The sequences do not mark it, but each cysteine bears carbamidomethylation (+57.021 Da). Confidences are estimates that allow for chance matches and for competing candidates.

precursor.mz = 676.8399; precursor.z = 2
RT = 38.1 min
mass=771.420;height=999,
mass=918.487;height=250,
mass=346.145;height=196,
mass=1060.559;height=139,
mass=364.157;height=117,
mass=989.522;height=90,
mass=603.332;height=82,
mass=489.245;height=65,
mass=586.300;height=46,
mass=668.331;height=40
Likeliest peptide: EYAAFPAPW(diox)LR (prob. 85%)
Modified residues: dioxidation on W9; Precursor mass error: +6.8 ppm; Matched intensity: 100%; Cleavages seen: 5 of 10; Measured neutral mass: 1351.665 Da; Order taken from the database: E1-Y2, P6-A7, P8-R11
Fragment matches:
346.145 → b_3-H2O
364.157 → b_3
489.245 → y_3-NH3
586.300 → y_4-NH3
603.332 → y_4
668.331 → p-NH3++
771.420 → y_6
918.487 → y_7
989.522 → y_8
1060.559 → y_9

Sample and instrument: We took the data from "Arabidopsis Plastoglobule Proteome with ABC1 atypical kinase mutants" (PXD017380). The biological source of the sample is Arabidopsis thaliana. Sample details: strain: Col-0; time: 2.5 weeks growth; medium: soil, 16 hour photoperiod. Enzyme: trypsin. Measured on Q Exactive.